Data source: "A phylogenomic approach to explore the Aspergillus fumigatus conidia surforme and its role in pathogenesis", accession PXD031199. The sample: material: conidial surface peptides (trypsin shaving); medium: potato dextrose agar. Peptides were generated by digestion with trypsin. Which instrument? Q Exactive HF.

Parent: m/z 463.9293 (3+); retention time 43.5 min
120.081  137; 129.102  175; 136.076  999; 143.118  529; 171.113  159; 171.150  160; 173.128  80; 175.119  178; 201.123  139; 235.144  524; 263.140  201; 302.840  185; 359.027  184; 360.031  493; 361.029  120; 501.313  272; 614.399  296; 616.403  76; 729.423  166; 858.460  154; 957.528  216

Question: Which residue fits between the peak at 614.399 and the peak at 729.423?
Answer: Difference 115.024, in line with aspartate (D) (residue mass 115.027).

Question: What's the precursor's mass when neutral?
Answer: Using (m/z − 1.00728) × 3, the mass is 1388.766 Da.

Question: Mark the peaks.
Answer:
| m/z | ion |
|---|---|
| 175.119 | y1 |
| 501.313 | y4 |
| 614.399 | y5 |
| 729.423 | y6 |
| 858.460 | y7 |
| 957.528 | y8 |
| 171.113 | b2 |
| 143.118 | a2 |
| 235.144 | internal-VY-CO |
| 263.140 | internal-VY |
| 136.076 | imm(Y) |

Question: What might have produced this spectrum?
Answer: AVYVVEDLPKTR
Certainty: 0.99
Other candidates: nothing close

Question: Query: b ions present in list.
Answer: b2.

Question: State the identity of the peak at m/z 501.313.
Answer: The ion y4 gives the peak at m/z 501.313; it corresponds to the last 4 residues (PKTR), charge 1+.